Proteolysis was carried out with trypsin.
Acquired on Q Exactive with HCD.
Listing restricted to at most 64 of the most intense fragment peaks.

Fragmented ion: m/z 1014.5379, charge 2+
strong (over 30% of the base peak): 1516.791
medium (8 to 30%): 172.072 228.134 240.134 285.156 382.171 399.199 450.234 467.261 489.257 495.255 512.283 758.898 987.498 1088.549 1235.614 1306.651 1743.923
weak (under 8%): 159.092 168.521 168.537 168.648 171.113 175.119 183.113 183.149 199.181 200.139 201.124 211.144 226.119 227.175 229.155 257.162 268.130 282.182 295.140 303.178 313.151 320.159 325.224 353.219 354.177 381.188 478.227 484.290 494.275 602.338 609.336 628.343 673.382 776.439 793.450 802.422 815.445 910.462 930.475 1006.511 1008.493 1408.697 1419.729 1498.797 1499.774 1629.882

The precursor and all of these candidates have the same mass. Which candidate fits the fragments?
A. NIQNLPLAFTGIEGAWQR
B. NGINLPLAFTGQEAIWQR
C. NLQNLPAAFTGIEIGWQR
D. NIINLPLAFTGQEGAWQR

Option B, NGINLPLAFTGQEAIWQR. The counts of b and y ions that match are 6 for A, 23 for B, 4 for C and 4 for D.

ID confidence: confident
Ion assignments:
- W immonium, 159.092
- int. GI, 171.113
- b2+, 172.072
- y1+, 175.119
- int. LP-CO, 183.149
- int. IN-CO, 200.139
- int. LP, 211.144
- int. IN, 228.134
- a3+, 257.162
- b3-NH3+, 268.130
- int. PLA, 282.182
- b3+, 285.156
- y2+, 303.178
- int. AFT, 320.159
- b4-H2O+, 381.188
- b4-NH3+, 382.171
- b4+, 399.199
- a5+, 484.290
- y3+, 489.257
- b5-H2O+, 494.275
- b5-NH3+, 495.255
- b5+, 512.283
- y4+, 602.338
- b6+, 609.336
- y5+, 673.382
- y13++, 758.898
- b8-NH3+, 776.439
- b8+, 793.450
- y6+, 802.422
- y14++, 815.445
- y7+, 930.475
- y8+, 987.498
- y9+, 1088.549
- y10+, 1235.614
- y11+, 1306.651
- y12+, 1419.729
- y13-H2O+, 1498.797
- y13-NH3+, 1499.774
- y13+, 1516.791
- y14+, 1629.882
- y15+, 1743.923